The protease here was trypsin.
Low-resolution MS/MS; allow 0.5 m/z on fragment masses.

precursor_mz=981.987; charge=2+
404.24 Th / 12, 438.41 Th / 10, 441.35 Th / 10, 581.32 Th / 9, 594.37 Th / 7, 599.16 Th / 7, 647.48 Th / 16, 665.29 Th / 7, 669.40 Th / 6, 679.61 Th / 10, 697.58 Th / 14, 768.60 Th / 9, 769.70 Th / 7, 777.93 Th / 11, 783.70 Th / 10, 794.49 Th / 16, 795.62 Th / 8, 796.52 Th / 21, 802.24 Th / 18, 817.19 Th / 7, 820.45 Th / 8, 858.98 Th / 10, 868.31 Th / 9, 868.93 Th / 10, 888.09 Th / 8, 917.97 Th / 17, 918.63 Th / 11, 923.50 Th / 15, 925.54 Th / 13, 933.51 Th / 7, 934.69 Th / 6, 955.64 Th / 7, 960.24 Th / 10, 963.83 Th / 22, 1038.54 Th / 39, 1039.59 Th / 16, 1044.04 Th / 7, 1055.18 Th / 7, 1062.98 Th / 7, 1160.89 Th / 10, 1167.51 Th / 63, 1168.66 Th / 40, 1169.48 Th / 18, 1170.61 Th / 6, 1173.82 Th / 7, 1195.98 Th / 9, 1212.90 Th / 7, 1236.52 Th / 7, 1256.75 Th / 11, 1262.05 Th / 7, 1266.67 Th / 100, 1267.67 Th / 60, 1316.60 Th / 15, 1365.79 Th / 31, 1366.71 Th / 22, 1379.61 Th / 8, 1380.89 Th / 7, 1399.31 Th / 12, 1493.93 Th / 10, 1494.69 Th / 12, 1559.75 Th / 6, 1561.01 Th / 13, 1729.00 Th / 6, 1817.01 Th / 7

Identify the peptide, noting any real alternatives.
VELQQVVEDEFNESVAK
Estimated probability: 99%

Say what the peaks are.
404.24 → y(4)
647.48 → y(6) +NE
794.49 → y(7) +F
923.50 → y(8) +E
1038.54 → y(9) +D
1167.51 → y(10) +E
1266.67 → y(11) +V
1365.79 → y(12) +V
1493.93 → y(13) +Q
868.31 → y(15) 2+ +LQ
697.58 → b(6)
796.52 → b(7) +V
925.54 → b(8) +E
1316.60 → b(11) +DEF
1559.75 → b(13) +NE
1817.01 → b(16) +SVA
858.98 → y(15)-H2O 2+
581.32 → b(5)-NH3
679.61 → b(6)-H2O
1729.00 → b(15)-NH3
669.40 → a(6)
768.60 → a(7)
795.62 → y(7) isotope
1039.59 → y(9) isotope
1168.66 → y(10) isotope
1267.67 → y(11) isotope
1366.71 → y(12) isotope

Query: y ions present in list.
y4, y6, y7, y8, y9, y10, y11, y12, y13 and y15.

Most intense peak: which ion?
At m/z 1266.67: y(11), corresponding to the last 11 residues (VEDEFNESVAK), charge 1+.

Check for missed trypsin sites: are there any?
It has none.